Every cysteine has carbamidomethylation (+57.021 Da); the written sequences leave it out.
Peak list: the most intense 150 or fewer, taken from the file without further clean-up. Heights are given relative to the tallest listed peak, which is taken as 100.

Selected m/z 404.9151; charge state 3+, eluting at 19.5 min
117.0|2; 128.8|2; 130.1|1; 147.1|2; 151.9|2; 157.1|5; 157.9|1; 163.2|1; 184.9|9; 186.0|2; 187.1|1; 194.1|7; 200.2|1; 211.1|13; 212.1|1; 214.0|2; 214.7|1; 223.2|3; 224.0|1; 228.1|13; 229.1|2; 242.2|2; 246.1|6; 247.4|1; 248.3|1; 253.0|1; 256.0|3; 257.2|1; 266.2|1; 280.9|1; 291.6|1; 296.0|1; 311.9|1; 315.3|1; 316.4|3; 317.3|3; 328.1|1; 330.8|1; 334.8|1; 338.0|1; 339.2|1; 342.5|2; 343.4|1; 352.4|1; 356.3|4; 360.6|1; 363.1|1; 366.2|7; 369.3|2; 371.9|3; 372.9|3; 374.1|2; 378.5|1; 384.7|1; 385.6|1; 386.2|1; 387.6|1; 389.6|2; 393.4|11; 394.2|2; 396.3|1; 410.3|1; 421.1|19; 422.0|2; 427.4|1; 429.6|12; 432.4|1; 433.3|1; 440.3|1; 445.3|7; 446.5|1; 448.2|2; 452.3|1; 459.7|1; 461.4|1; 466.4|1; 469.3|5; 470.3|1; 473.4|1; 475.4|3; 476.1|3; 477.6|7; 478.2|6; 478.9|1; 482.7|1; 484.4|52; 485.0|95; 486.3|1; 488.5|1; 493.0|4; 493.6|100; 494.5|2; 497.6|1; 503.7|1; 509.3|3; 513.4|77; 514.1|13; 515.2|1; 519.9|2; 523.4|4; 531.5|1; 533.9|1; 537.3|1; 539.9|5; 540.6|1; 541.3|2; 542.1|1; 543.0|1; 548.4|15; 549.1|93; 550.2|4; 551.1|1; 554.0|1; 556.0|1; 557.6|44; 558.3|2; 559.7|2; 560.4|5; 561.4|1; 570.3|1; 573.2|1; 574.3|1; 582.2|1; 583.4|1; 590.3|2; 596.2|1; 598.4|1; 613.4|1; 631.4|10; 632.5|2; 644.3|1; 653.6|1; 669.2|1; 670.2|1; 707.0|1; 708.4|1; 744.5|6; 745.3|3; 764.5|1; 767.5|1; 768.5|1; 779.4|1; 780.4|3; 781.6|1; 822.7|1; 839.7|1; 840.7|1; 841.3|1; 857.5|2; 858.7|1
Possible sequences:
* VQQILADKGIK (0.99)
Molecular formula: C54H97N15O16
Precursor error: -0.2 ppm
Share of listed intensity explained: 38%
Cleavages seen: 8 of 10
From protein: phosphoenolpyruvate--glycerone phosphotransferase (dhaK_1, A0A1F2PKU9)
Protein's organism: Acetobacterium wieringae
Neutral mass: 1211.723 Da
Order taken from the database: K8-I10
Peak annotations: 147.1: y1; 445.3: y4; 223.2: y4 2+; 560.4: y5; 631.4: y6; 316.4: y6 2+; 744.5: y7; 372.9: y7 2+; 857.5: y8; 429.6: y8 2+; 493.6: y9 2+; 557.6: y10 2+; 228.1: b2; 356.3: b3; 469.3: b4; 242.2: y2-H2O; 484.4: y9-H2O 2+; 548.4: y10-H2O 2+; 211.1: b2-NH3; 446.5: y4 iso1; 470.3: b4 iso1; 561.4: y5 iso1; 632.5: y6 iso1; 745.3: y7 iso1; 858.7: y8 iso1

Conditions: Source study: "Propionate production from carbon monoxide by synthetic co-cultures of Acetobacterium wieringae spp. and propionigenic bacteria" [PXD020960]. The study's record names Acetobacterium wieringae and Anaerotignum neopropionicum DSM 3847. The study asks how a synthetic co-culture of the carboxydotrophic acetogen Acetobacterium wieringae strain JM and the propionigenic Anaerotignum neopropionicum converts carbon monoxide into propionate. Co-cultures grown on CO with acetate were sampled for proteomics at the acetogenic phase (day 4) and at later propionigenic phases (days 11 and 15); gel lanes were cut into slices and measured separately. Experimental condition: strain: Acetobacterium wieringae strain JM + Anaerotignum neopropionicum DSM 3847; material: cell pellet; treatment: carbon monoxide with 20 mM acetate; medium: basal medium with 1 mM formate, 0.1 g/L yeast extract, 20 mM acetate, CO/N2/CO2 (50:30:20) headspace; time: day 15; extract: SDS lysate, in-gel trypsin digest; fraction: gel slice 2. Protein cleavage by trypsin. Recorded with CID fragmentation (instrument: LTQ Orbitrap). Fragment masses are of low resolution, good to about 0.5 m/z.